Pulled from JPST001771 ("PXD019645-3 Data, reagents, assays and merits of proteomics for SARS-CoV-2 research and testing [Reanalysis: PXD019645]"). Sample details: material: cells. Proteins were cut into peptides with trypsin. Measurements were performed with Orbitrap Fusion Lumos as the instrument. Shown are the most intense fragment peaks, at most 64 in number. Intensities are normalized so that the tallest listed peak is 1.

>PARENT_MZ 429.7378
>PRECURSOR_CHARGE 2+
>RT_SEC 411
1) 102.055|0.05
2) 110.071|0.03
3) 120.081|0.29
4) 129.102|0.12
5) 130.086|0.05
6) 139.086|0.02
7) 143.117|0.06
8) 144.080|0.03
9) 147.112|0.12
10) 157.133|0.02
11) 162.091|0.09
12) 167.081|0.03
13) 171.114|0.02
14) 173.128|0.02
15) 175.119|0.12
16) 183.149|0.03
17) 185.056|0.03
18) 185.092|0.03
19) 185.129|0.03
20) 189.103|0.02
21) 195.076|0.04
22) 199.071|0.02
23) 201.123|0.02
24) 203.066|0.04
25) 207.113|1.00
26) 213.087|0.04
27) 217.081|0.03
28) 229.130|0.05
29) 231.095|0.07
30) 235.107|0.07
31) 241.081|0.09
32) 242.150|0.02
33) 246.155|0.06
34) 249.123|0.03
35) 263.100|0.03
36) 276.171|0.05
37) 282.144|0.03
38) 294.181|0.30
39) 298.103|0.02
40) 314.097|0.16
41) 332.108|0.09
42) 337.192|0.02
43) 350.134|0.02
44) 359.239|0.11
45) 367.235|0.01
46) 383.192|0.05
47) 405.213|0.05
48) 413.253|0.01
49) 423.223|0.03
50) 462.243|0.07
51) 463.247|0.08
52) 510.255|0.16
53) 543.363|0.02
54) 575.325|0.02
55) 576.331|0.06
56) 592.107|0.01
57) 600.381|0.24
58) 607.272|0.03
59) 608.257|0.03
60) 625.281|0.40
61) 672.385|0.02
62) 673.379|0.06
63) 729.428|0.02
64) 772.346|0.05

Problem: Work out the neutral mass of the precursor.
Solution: A neutral mass of 857.461 Da follows from (m/z − 1.00728) × 2.

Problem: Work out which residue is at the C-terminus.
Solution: R (arginine).

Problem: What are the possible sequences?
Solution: EEGLALAR - 0.99

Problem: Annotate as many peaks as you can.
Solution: 102.055: a1, 175.119: y1, 229.130: y2-NH3, 231.095: a2, 241.081: b2-H2O, 246.155: y2, 298.103: b3-H2O, 359.239: y3, 413.253: y4-NH3, 543.363: y5, 600.381: y6, 729.428: y7